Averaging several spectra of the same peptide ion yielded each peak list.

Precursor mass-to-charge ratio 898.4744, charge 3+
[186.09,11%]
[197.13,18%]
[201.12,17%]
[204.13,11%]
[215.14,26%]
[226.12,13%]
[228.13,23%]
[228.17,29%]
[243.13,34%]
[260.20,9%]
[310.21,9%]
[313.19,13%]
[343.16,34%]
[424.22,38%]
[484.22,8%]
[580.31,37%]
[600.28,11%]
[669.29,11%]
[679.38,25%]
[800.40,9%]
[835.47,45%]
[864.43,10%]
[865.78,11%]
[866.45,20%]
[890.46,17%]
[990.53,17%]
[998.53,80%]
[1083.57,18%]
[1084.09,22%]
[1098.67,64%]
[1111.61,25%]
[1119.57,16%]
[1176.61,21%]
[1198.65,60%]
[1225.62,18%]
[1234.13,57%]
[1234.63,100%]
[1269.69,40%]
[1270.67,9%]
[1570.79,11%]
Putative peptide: VKNGEN[Deamidated]ALAFYSHYYQPLPLVLR
Probability correct: 55%
Alternative assignments: VKN[Deamidated]GENALAFYSHYYQPLPLVLR 5%
Localization is not certain.
Fragment matches, assuming the first:
228.17,b2
1083.57,y18²⁺
1084.09,y18²⁺ isotope
1098.67,y9
1176.61,y20²⁺

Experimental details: Species sampled: Escherichia coli. Precursors were fragmented using HCD.